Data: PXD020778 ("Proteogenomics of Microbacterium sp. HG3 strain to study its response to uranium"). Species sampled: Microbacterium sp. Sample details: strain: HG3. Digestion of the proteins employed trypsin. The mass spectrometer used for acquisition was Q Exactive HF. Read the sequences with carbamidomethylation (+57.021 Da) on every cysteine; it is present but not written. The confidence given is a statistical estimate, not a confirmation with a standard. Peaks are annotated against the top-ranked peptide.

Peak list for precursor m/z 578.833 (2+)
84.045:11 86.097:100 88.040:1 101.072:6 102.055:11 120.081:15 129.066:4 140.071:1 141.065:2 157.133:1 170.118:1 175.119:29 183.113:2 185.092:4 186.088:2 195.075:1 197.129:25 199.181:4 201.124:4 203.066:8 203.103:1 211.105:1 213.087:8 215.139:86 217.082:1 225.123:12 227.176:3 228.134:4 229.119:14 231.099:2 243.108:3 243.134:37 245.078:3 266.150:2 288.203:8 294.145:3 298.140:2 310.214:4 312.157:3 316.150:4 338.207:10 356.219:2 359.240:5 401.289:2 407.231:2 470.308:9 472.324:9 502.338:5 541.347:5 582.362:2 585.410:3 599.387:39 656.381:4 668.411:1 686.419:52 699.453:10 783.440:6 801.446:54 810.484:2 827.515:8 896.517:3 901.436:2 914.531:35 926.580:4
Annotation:
175.12	y1
288.20	y2
401.29	y3
502.34	y4
599.39	y5
686.42	y6
801.45	y7
914.53	y8
243.13	b2
356.22	b3
582.36	y5-NH3
668.41	y6-H2O
783.44	y7-H2O
896.52	y8-H2O
225.12	b2-H2O
338.21	b3-H2O
102.06	a1
215.14	a2
185.09	int. SP
199.18	int. LL-CO
201.12	int. LD-CO
203.07	int. DS
227.18	int. LL
229.12	int. LD
298.14	int. LDS-H2O
316.15	int. LDS
84.05	E-H2O immonium
86.10	L/I immonium
88.04	D immonium
Sequences that fit:
* ELLDSPTLLR - near certain, 99%
Modifications: none
Monoisotopic mass: 1155.6499 Da
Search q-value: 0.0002
Precursor neutral mass: 1155.651 Da
Residues the ladder does not order: E1-L2
Probably mixed in: ETVQNILALR, 2+, precursor 578.84. Ions: b2 231.10, y3 359.24, y4 472.32, y5 585.41, y6 699.45, y7 827.52, y8 926.58